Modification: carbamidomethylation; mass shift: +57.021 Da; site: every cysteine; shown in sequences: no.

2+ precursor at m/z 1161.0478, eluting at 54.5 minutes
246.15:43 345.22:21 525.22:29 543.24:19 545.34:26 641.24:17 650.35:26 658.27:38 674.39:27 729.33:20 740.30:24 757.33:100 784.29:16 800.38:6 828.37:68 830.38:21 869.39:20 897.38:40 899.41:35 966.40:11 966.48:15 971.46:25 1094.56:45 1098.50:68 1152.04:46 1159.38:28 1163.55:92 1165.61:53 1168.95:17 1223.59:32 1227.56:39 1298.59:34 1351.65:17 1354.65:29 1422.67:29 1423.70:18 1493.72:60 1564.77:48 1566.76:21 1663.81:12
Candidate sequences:
#1 AENDLDVAAAQEAGYEESLVAR [very high]
Mods: none
Calculated monoisotopic mass: 2320.0819 Da
Bond coverage: 14 of 21
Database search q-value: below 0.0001
Fragment ions: 246.15 -> y2; 345.22 -> y3; 525.22 -> b5-H2O; 543.24 -> b5; 545.34 -> y5; 641.24 -> b6-NH3; 658.27 -> b6; 674.39 -> y6; 740.30 -> b7-NH3; 757.33 -> b7; 800.38 -> a8; 828.37 -> b8; 899.41 -> b9; 966.48 -> y8; 1094.56 -> y10; 1098.50 -> b11; 1152.04 -> p-H2O++; 1223.59 -> y11; 1227.56 -> b12; 1298.59 -> b13; 1351.65 -> y12; 1422.67 -> y13; 1493.72 -> y14; 1564.77 -> y15; 1663.81 -> y16

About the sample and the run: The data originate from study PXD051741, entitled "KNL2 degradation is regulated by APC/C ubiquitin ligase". Derived from Arabidopsis thaliana. Conditions of this sample: extract: IgG bead affinity purification, in-gel tryptic digest. Peptides were generated by digestion with trypsin. Instrument used: maXis.